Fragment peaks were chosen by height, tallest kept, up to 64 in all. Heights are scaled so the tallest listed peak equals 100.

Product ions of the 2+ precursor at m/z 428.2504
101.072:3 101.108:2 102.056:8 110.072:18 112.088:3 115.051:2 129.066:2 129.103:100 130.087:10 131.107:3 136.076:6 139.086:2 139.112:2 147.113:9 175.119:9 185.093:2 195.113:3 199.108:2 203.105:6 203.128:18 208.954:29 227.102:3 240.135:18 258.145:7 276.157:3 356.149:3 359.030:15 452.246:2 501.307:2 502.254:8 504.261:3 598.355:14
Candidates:
  EKPPISGK	low
  KEPPKEK	very low
The fragments do not clearly separate these candidates.
Fragment ions for the leading candidate: 129.103 y1-18, 240.135 b2-18, 598.355 y6, 130.087 y1-17, 147.113 y1, 102.056 a1, 258.145 b2, 501.307 y5, 452.246 b4, 101.108 Imm-K

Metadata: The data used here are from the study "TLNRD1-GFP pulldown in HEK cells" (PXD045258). Source species: Homo sapiens. Conditions of this sample: strain: HEK293T; material: cell lysate; genotype: transient expression of GFP-TLNRD1; treatment: GFP-TLNRD1 bait; medium: DMEM with 10% fetal bovine serum; extract: GFP-Trap pulldown. Proteins were cut into peptides with trypsin. Tandem mass spectra were obtained on Orbitrap Fusion Lumos by means of HCD fragmentation.